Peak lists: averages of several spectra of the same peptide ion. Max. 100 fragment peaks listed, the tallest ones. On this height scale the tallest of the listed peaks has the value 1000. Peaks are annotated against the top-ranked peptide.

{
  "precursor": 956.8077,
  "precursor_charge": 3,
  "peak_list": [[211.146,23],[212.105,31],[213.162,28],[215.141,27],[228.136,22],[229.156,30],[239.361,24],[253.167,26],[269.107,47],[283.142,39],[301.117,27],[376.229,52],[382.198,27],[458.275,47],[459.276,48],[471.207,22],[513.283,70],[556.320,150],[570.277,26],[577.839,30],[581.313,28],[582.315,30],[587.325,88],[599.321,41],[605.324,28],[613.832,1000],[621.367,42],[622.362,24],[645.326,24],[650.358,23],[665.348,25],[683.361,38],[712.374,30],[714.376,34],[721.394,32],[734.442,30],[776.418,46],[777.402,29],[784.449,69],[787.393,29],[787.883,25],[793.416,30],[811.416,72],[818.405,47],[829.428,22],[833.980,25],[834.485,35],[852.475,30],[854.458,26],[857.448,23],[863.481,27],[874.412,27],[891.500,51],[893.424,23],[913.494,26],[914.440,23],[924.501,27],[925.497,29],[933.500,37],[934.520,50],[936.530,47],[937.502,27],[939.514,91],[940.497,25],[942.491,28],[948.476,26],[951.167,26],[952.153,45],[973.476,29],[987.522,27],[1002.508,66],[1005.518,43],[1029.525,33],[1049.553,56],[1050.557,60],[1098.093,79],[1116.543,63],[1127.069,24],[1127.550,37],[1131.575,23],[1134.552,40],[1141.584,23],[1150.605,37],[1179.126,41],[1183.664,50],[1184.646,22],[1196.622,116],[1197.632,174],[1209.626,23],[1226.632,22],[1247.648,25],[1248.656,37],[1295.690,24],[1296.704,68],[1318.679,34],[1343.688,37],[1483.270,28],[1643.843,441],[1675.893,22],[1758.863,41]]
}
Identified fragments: b5 (471.207) | b6 (570.277) | y6 (621.367) | y6 isotope (622.362) | b7-H2O (665.348) | b7 (683.361) | y13^2+ (712.374) | y7 (734.442) | b8-H2O (793.416) | b8 (811.416) | y8 (863.481) | b9 (924.501) | b9 isotope (925.497) | y9 (934.520) | y19^2+ (1029.525) | y10 (1049.553) | y10 isotope (1050.557) | y21-NH3^2+ (1141.584) | y11 (1196.622) | y12 (1295.690)
What it could be:
1) MGPGQVLQLFDGSN(+0.98)QVFDAEITSASKK | 90%
Modifications: deamidation on N14
Elemental formula: C125H198N32O43S
Calculated mass: 2867.4011 Da
Share of listed intensity explained: 15%
Cleavages seen: 13 of 26

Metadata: The sample was taken from Escherichia coli. For these spectra the fragmentation method was HCD.